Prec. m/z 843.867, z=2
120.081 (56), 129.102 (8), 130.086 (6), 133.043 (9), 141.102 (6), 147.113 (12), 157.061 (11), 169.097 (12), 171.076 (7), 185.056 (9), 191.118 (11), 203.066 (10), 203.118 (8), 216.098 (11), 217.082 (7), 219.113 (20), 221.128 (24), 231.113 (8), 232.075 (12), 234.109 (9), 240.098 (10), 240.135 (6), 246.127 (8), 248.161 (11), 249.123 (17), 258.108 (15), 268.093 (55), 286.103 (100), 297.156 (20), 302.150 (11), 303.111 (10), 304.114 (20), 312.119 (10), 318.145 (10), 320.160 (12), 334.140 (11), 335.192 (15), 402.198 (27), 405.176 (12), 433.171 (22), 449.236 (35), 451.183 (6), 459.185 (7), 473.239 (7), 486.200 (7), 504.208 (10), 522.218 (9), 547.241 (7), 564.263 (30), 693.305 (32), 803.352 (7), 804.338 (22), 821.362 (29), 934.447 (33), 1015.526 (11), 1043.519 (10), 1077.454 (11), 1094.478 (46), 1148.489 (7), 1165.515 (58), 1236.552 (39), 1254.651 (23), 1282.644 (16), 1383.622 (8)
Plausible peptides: {"DSTFAAC[+57.0215]LQEDNSTK": "near certain"}
PTMs: carbamidomethylation on C7
Monoisotopic mass: 1685.7203 Da
Cleavages seen: 13 of 14
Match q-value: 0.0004
Observed mass: 1685.719 Da
Assigned peaks: 147.113 -> y1+; 248.161 -> y2+; 335.192 -> y3+; 449.236 -> y4+; 564.263 -> y5+; 693.305 -> y6+; 821.362 -> y7+; 934.447 -> y8+; 1094.478 -> y9+; 1165.515 -> y10+; 1236.552 -> y11+; 1383.622 -> y12+; 203.066 -> b2+; 304.114 -> b3+; 451.183 -> b4+; 522.218 -> b5+; 129.102 -> y1-H2O+; 130.086 -> y1-NH3+; 547.241 -> y5-NH3+; 803.352 -> y7-H2O+; 804.338 -> y7-NH3+; 1077.454 -> y9-NH3+; 1148.489 -> y10-NH3+; 185.056 -> b2-H2O+; 286.103 -> b3-H2O+; 433.171 -> b4-H2O+; 504.208 -> b5-H2O+; 191.118 -> int FA-CO; 219.113 -> int FA; 221.128 -> int TF-CO; 231.113 -> int TF-H2O; 232.075 -> int AC[+57.0215]; 240.098 -> int QE-H2O; 249.123 -> int TF; 258.108 -> int QE; 302.150 -> int TFA-H2O; 303.111 -> int AAC[+57.0215]; 320.160 -> int TFA; 120.081 -> Imm-F; 133.043 -> Imm-C(cam)

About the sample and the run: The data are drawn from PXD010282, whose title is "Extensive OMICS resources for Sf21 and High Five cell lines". Species in the dataset: Spodoptera frugiperda and Trichoplusia ni. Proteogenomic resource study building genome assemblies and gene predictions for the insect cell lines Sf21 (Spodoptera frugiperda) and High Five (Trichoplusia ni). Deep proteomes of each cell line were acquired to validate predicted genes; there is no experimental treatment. Sample details: strain: Sf21; material: cells; extract: tryptic peptides, high pH reversed-phase prefractionated; method: MaxQuant Andromeda peak list, HCD FTMS. Protein digestion was performed with trypsin. Charge deconvolution was applied to those fragments whose charge was readable.